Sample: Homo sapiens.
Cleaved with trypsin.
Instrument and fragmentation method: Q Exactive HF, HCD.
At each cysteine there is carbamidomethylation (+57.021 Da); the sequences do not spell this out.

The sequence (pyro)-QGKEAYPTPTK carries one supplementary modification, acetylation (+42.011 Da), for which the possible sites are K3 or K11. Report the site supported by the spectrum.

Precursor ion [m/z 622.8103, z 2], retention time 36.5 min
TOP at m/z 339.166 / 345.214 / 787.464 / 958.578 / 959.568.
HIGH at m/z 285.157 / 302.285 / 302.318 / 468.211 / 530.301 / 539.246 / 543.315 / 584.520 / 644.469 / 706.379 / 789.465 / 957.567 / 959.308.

The modification is assigned to K3: (pyro)-QGK(ac)EAYPTPTK. Fits K3, not K11: b3 at 339.166, y3 at 345.214 and y5 at 543.315.

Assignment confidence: 99%
Assigned peaks: 339.166 b3, 345.214 y3, 543.315 y5, 706.379 y6, 468.211 b4, 539.246 b5